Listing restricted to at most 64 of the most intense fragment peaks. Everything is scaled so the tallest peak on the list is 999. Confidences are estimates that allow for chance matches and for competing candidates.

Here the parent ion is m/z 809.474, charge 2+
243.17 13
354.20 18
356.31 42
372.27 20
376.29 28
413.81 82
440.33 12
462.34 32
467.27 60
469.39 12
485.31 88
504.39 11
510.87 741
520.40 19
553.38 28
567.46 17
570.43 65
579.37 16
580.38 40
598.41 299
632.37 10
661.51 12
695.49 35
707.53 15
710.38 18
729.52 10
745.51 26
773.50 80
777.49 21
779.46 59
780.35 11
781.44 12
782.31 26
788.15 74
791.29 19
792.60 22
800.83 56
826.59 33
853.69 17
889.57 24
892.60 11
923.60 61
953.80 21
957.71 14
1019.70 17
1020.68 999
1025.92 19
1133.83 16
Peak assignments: 376.29 (y1) | 504.39 (y2) | 729.52 (y4) | 826.59 (y5) | 923.60 (y6) | 462.34 (y6++) | 1020.68 (y7) | 510.87 (y7++) | 485.31 (b4) | 598.41 (b5) | 695.49 (b6) | 792.60 (b7) | 889.57 (b8) | 467.27 (b4-H2O) | 580.38 (b5-H2O) | 570.43 (a5)
Best match: ELELLPPPPQQK(tmt)
Estimated confidence: 99%
Molecular formula: C72[13C]4H125N16[15N]O21
Intensity explained: 75%
Cleavages seen: 7 of 11

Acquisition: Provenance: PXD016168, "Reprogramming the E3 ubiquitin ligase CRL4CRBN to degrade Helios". The material is from Homo sapiens. Conditions of this sample: run type: fraction series; strain: Jurkat; material: cells; health: T-cell acute lymphoblastic leukemia cell line; time: 4 hours; tmt channels: vehicle (DMSO) x3, ALV1 1 µM, ALV2 1 µM; fraction: 11. Protease: trypsin. Setup: Orbitrap Fusion Lumos, CID. The fragment scans are low resolution (about ±0.5 m/z).